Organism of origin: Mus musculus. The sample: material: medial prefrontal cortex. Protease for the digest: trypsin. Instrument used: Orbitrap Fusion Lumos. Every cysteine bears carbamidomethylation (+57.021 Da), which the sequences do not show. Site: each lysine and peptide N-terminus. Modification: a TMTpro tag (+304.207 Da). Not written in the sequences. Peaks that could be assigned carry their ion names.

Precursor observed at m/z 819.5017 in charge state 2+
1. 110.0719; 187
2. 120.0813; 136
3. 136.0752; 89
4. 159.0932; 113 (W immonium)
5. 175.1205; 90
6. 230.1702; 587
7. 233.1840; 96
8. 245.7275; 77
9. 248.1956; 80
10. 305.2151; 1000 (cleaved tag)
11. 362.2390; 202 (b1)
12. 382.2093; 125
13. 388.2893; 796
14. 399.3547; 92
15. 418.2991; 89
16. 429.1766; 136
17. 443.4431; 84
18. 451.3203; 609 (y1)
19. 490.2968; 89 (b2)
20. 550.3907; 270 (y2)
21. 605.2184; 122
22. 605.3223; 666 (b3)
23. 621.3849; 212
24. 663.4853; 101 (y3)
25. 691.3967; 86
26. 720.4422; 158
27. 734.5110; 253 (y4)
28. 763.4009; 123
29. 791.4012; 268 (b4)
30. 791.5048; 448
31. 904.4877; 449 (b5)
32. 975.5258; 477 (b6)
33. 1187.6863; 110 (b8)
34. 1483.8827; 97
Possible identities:
  GQDWIALVK [99%]
Elemental formula: C64[13C]14H126N14[15N]4O19; Matched intensity: 54%; Cleavages seen: 8 of 8; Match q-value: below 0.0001; Stretches of unproven order: none